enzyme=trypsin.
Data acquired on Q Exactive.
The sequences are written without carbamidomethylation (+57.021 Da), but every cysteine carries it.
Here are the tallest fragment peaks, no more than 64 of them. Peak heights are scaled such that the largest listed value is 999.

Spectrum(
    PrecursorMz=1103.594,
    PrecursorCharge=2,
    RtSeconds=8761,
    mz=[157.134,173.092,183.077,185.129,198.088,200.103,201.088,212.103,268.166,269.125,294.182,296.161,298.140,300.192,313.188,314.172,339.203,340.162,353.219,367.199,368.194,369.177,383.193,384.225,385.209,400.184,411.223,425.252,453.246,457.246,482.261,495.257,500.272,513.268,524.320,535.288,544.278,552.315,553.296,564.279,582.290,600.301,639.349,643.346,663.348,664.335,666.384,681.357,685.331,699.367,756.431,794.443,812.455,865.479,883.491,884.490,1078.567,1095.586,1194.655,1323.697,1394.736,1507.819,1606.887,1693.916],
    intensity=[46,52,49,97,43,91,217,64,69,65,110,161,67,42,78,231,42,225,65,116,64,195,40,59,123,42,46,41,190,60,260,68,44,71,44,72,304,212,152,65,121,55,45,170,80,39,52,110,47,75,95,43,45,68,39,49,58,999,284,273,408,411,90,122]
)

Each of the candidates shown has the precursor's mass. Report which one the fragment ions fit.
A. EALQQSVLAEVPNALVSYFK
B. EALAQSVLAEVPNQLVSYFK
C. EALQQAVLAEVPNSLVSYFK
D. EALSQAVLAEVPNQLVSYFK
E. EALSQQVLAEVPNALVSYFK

EALAQSVLAEVPNQLVSYFK, listed as B. The number of matched b and y ions is 7 for A, 21 for B, 7 for C, 18 for D and 7 for E.

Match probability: 99%
Matched peaks:
m/z 157.134: internal AL-CO
m/z 173.092: a2
m/z 183.077: b2-H2O
m/z 185.129: internal AL
m/z 200.103: internal AQ
m/z 201.088: b2
m/z 212.103: internal PN
m/z 294.182: y2
m/z 296.161: b3-H2O
m/z 300.192: internal SVL
m/z 313.188: internal LAQ
m/z 314.172: b3
m/z 340.162: internal PNQ
m/z 367.199: b4-H2O
m/z 384.225: internal ALAQ
m/z 385.209: b4
m/z 453.246: internal PNQL
m/z 457.246: y3
m/z 495.257: b5-H2O
m/z 513.268: b5
m/z 544.278: y4
m/z 552.315: internal PNQLV
m/z 582.290: b6-H2O
m/z 600.301: b6
m/z 639.349: internal PNQLVS
m/z 643.346: y5
m/z 681.357: b7-H2O
m/z 699.367: b7
m/z 756.431: y6
m/z 794.443: b8-H2O
m/z 812.455: b8
m/z 865.479: b9-H2O
m/z 883.491: b9
m/z 884.490: y7
m/z 1078.567: y9-NH3
m/z 1095.586: y9
m/z 1194.655: y10
m/z 1323.697: y11
m/z 1394.736: y12
m/z 1507.819: y13
m/z 1606.887: y14
m/z 1693.916: y15